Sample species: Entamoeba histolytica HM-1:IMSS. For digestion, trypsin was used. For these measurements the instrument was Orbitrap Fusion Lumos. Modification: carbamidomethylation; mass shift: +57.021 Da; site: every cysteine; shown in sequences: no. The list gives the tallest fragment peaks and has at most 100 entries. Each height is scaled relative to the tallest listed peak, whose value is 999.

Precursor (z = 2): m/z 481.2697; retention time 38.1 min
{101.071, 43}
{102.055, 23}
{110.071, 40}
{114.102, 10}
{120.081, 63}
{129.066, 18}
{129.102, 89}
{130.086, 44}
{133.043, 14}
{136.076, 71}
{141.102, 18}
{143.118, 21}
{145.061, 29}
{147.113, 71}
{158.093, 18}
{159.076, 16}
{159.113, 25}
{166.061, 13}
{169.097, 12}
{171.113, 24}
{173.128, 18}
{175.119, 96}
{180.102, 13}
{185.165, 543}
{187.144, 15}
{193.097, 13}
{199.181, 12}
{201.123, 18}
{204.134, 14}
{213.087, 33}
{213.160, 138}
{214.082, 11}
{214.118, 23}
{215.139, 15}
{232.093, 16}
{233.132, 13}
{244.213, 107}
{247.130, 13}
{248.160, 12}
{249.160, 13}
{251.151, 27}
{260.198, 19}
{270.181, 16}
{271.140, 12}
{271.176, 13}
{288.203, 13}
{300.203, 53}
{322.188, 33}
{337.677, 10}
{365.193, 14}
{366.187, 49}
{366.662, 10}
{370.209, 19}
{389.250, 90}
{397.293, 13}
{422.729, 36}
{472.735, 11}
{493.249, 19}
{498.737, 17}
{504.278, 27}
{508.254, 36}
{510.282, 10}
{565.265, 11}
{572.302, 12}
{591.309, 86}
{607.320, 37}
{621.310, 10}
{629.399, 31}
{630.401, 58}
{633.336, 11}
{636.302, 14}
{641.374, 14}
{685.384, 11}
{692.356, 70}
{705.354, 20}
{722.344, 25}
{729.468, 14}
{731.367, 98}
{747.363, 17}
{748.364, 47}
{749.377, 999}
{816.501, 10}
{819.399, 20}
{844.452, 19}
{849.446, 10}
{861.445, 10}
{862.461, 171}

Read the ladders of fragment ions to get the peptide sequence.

Precursor record: m/z 481.2697 | charge 2+ | neutral mass 960.525 Da.

With water plus a proton (19.018) as the starting point, the y ladder from the C-terminus reads:
y1 175.119: +156.101 = R
y2 288.203: +113.084 = L/I
y3 389.250: +101.047 = T
y4 504.278: +115.028 = D
y5 591.309: +87.031 = S
y6 692.356: +101.047 = T
y7 749.377: +57.021 = G
y8 862.461: +113.084 = L/I
Step from the final y ion to the whole peptide (MH+): 99.07 = V

b-ion ladder, read starting at the N-terminus, from a single proton (1.007):
b2 213.160: +212.153 = a gap that fits L/I + V (order open)
b3 270.181: +57.021 = G

The peptide assignment is VLGTSDTLR, for which the calculated mass is 960.524 Da. Note that the steps do not separate L from I.

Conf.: 0.99
Annotation: y7 at 749.377 | a2 at 185.165 | y8 at 862.461 | b2 at 213.160 | y7-18 at 731.367 | y1 at 175.119 | y3 at 389.250 | y5 at 591.309 | y6 at 692.356 | y7-18(2+) at 366.187 | y8-18(2+) at 422.729 | y4 at 504.278 | int LG at 171.113 | int LG-28 at 143.118 | y8-18 at 844.452 | y1-17 at 158.093 | b3 at 270.181 | int GT at 159.076 | int TL-28 at 187.144 | int TL at 215.139 | y2-17 at 271.176 | y2 at 288.203 | y6-18(2+) at 337.677